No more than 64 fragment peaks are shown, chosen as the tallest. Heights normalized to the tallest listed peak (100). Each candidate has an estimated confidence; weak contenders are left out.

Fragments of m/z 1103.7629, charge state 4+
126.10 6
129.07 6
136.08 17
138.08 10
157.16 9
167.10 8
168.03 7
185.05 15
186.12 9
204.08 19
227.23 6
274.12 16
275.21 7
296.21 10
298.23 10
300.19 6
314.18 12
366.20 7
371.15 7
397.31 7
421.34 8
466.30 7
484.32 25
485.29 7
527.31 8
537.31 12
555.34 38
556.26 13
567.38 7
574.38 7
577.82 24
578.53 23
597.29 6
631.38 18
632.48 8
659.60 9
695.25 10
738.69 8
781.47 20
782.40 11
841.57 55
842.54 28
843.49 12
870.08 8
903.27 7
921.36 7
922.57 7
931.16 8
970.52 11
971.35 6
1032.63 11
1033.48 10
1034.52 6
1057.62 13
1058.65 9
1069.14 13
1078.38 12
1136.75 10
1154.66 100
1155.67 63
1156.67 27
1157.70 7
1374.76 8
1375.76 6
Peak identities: none
Shortlist: unassigned

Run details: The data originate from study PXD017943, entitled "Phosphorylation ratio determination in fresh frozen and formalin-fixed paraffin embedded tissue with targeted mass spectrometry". The sample derives from Homo sapiens. Conditions of this sample: material: fresh frozen brain tissue; clinical group: normal brain. Acquisition was done on Orbitrap Fusion Lumos. Fragment m/z values are accurate only to about 0.5.